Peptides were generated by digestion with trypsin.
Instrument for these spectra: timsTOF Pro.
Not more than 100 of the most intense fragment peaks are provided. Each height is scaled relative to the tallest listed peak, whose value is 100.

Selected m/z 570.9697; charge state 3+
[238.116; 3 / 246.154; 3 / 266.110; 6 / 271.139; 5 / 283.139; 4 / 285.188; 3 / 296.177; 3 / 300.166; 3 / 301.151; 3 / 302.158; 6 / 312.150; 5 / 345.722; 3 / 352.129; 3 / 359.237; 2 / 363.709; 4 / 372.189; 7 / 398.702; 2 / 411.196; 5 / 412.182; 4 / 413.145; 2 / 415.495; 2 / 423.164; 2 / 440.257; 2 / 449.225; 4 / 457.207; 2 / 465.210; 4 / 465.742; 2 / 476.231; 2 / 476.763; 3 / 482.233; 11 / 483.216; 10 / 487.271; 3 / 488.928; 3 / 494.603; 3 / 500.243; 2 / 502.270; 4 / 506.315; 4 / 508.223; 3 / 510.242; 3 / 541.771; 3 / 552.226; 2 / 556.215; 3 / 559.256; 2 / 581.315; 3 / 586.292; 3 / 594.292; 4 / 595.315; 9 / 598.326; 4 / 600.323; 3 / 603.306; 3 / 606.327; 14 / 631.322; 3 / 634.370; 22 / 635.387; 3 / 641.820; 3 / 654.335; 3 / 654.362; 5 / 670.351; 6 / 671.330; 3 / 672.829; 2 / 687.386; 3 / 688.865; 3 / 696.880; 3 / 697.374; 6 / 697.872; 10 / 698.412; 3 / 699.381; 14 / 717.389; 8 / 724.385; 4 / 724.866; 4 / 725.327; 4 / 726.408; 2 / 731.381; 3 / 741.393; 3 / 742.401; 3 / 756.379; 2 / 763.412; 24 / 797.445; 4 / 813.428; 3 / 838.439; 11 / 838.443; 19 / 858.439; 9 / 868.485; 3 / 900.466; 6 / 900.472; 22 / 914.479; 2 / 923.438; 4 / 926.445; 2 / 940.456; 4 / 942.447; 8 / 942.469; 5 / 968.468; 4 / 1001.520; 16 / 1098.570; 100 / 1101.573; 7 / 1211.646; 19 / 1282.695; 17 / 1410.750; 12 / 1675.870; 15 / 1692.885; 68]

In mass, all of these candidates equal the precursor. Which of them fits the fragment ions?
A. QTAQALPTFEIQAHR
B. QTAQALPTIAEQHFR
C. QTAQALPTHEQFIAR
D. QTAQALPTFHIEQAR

Option: C; peptide: QTAQALPTHEQFIAR. Per candidate, the matched b and y ions number 10 for A, 10 for B, 16 for C and 11 for D.

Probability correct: 99%
Marked peaks: 1098.570 [y9]; 763.412 [y6]; 634.370 [y5]; 1211.646 [y10]; 1282.695 [y11]; 1001.520 [y8]; 606.327 [y10^2]; 1410.750 [y12]; 482.233 [b5-H2O]; 483.216 [b5-NH3]; 595.315 [b6-H2O]; 372.189 [int TAQA]; 900.466 [y7]; 697.374 [y12-NH3^2]; 411.196 [b4-H2O]; 271.139 [int AQA]; 412.182 [b4-NH3]; 283.139 [b3-H2O]; 465.210 [int PTHE]; 724.866 [b13-NH3^2]; 506.315 [y4]; 594.292 [b11-H2O^2]; 301.151 [b3]; 696.880 [y12-H2O^2]; 494.603 [y13^3]; 603.306 [b11^2]; 246.154 [y2]; 741.393 [y13^2]; 359.237 [y3]; 465.742 [b9-H2O^2]; 500.243 [b5]